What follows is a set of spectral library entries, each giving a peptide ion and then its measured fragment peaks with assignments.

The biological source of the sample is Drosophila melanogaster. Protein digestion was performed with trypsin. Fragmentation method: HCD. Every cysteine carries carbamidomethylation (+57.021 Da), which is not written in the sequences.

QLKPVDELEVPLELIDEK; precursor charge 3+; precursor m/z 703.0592
102.056	16	Imm-E
104.054	8	?
120.082	55	?
129.103	20	y1-H2O
136.076	6	?
141.103	7	?
143.118	10	?
147.114	6	y1
169.098	14	?
169.134	6	internal-PV-CO
171.113	6	?
183.150	17	internal-PL-CO
197.129	9	internal-PV
205.098	5	?
211.145	11	internal-PL
234.146	11	?
243.135	11	internal-EL
245.078	6	internal-DE
258.146	11	y2-H2O
268.167	6	?
276.157	14	y2
303.389	10	?
303.411	8	?
312.157	7	internal-PVD
340.188	19	internal-PLE
391.183	12	y3
441.201	6	internal-PVDE
453.273	20	internal-PLEL
478.770	19	y8^2
489.280	11	?
504.268	10	y4
507.243	17	?
517.783	8	b9-H2O^2
566.360	10	internal-PLELI
606.313	20	?
608.315	7	?
617.354	15	y5
649.311	19	?
649.370	15	y11^2
663.384	7	b6-H2O
681.387	14	internal-PLELID
683.328	8	internal-PVDELE
705.383	11	y12-NH3^2
746.397	18	y6
762.393	9	y13-H2O^2
762.460	27	?
792.431	6	b7-H2O
793.414	11	b7-NH3
810.438	18	b7
811.432	14	?
859.481	12	y7
893.496	27	?
906.498	6	b8-NH3
909.473	18	?
923.524	10	b8
948.461	37	?
956.535	100	y8
1034.556	9	b9-H2O
1035.547	12	b9-NH3
1047.527	13	?
1052.568	18	b9
1055.599	9	y9
1056.522	9	?
1215.621	15	?
ID confidence: 0.99

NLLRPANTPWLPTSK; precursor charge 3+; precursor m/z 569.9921
118.087	7	?
119.082	11	?
120.079	34	?
121.086	15	?
122.092	6	?
129.103	22	y1-H2O
130.087	12	y1-NH3
136.076	7	?
141.103	6	?
145.098	12	?
147.113	24	y1
155.119	14	?
171.113	8	internal-TP-CO
175.084	6	?
175.119	11	?
183.113	14	?
199.108	8	internal-TP
200.140	89	a2
209.756	62	?
209.769	18	?
228.135	20	b2
234.146	18	y2
242.151	6	?
256.145	9	internal-PW-CO
260.198	14	?
262.120	7	?
266.094	15	?
284.140	17	internal-PW
287.136	8	internal-ANT
299.155	6	?
299.172	8	?
303.400	22	?
314.172	7	?
344.183	18	?
373.282	11	?
397.225	10	internal-PWL
414.236	17	y4-H2O
432.247	100	y4
497.321	9	b4
545.332	21	y5
552.327	8	?
573.366	15	?
606.326	6	y11^2
635.362	7	?
653.375	8	?
661.369	7	?
662.868	11	?
665.410	8	b6
687.448	8	?
731.413	20	y6
740.920	12	y13^2
769.420	10	?
779.456	32	b7
800.492	18	?
828.466	43	y7
852.505	16	a8
862.494	7	b8-H2O
865.454	8	?
871.526	35	?
872.528	43	?
880.505	19	b8
936.510	6	?
1021.594	8	?
1049.595	15	?
ID confidence: 0.99

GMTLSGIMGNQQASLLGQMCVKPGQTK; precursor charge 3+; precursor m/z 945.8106
101.072	6	Imm-Q
104.054	9	Imm-M
110.072	6	?
113.072	17	?
129.103	14	y1-H2O
136.076	12	?
161.075	16	a2
187.145	17	internal-TL-CO
189.070	27	b2
215.140	12	internal-TL
235.120	28	?
245.097	8	?
248.162	7	y2
258.146	14	internal-LSG
261.157	6	?
272.108	55	b3-H2O
290.118	56	b3
302.172	7	internal-TLS
303.402	24	?
341.183	7	?
343.235	6	?
357.197	9	?
359.140	7	?
375.208	7	a4
380.173	8	?
384.190	6	internal-PGQT
385.192	18	b4-H2O
403.202	6	b4
472.224	7	b5-H2O
490.236	8	b5
511.237	7	?
511.292	7	?
512.286	7	y5-H2O
529.245	15	b6-H2O
530.296	100	y5
547.256	7	b6
624.321	8	?
632.346	7	a7
642.333	17	b7-H2O
658.391	33	y6
660.340	8	b7
674.251	6	?
757.462	8	y7
773.373	6	b8-H2O
795.409	5	?
809.432	6	y15^2
887.410	6	?
917.491	17	y8
936.470	17	?
1014.510	6	y19-NH3^2
1023.022	20	y19^2
1048.530	19	y9
1088.542	28	y20^2
1111.588	6	?
1173.605	10	y22^2
1174.097	18	y22^2 isotope
1215.606	5	y11-H2O
1217.115	14	y23^2
1217.613	29	y23^2 isotope
1233.614	64	y11
1346.699	30	y12
1459.783	11	y13
1546.815	17	y14
1617.863	11	y15
ID confidence: 0.99

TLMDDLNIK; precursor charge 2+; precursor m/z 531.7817
100.113	2	?
101.072	8	?
104.054	6	Imm-M
110.072	6	?
120.081	4	?
127.087	2	?
129.103	9	y1-H2O
130.066	10	?
130.087	4	y1-NH3
133.087	15	?
136.076	4	?
142.124	2	?
143.119	4	?
147.113	7	y1
155.071	2	?
169.134	3	?
170.061	3	?
173.129	5	?
175.120	4	?
177.113	2	?
185.166	9	?
187.109	12	?
187.145	100	a2
195.123	3	?
199.098	2	?
199.108	2	?
200.140	2	internal-LN-CO
201.124	3	?
213.161	10	?
215.103	4	?
215.140	22	b2
217.138	2	?
227.104	3	?
228.135	3	internal-LN
242.151	2	?
246.157	12	?
254.162	2	?
260.198	5	y2
303.391	15	?
303.413	6	?
341.194	2	?
343.163	3	internal-DLN
344.146	3	internal-DDL
357.215	2	y3-NH3
362.103	4	internal-MDD
374.242	6	y3
447.192	2	?
458.189	5	internal-DDLN
487.325	6	y4
509.270	2	?
589.230	8	?
590.345	2	?
600.351	2	?
602.356	7	y5
675.357	4	?
702.316	5	?
717.382	16	y6
735.373	5	?
736.373	11	?
749.437	2	?
823.480	2	?
848.422	47	y7
848.501	3	?
961.506	2	y8
ID confidence: 0.99